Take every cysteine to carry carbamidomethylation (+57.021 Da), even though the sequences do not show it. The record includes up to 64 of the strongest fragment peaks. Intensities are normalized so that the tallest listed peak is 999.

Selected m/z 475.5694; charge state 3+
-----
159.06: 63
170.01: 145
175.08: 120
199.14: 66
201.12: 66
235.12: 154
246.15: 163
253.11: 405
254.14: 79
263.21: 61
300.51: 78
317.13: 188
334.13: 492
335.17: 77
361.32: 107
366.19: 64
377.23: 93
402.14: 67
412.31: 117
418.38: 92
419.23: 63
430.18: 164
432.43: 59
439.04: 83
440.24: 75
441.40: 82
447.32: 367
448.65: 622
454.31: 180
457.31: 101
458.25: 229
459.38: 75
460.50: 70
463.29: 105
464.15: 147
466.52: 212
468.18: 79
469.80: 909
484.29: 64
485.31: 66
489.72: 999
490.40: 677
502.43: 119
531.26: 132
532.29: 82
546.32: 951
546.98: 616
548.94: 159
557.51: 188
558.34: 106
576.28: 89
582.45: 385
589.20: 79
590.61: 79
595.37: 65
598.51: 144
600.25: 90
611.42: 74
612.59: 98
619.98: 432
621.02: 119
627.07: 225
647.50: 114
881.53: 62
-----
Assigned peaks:
ion	m/z
y1	175.08
y3	463.29
y4	600.25
y7	881.53
y7++	441.40
y8++	489.72
y10++	619.98
b2	334.13
b3	447.32
precursor-H2O+++	469.80
Peptide: WM(ox)IPPLAHQCR, high
Modified residues: oxidation on M2
Precursor error: +0.8 ppm
Explained intensity: 29%
Observed mass: 1423.686 Da

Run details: The sample was prepared from Cutibacterium granulosum DSM 20700. Digestion: trypsin. Precursors were fragmented using CID; instrument: Orbitrap Fusion Lumos. The fragment scans are low resolution (about ±0.5 m/z).